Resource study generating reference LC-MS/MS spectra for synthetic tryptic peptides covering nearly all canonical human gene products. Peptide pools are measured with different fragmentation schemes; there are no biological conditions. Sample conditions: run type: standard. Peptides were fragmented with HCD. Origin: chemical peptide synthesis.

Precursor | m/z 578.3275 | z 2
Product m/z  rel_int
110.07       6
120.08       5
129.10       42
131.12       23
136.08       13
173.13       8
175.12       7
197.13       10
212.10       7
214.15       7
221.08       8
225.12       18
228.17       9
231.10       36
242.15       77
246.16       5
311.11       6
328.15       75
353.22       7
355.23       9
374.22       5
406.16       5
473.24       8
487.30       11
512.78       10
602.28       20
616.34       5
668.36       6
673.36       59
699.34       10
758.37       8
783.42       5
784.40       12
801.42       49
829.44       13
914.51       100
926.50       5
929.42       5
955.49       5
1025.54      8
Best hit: LQLQGELQAR
Probability: 0.99
Other candidates: nothing close
Explained intensity: 53%; Observed mass: 1154.640 Da; Stretches of unproven order: L1-Q2
Matched peaks:
ion	m/z
y1+	175.12
a2+	214.15
b2-NH3+	225.12
b2+	242.15
y2+	246.16
b3+	355.23
y3+	374.22
y4+	487.30
y9-H2O++	512.78
y5+	616.34
y6+	673.36
y7-NH3+	784.40
y7+	801.42
y8+	914.51
y9-NH3+	1025.54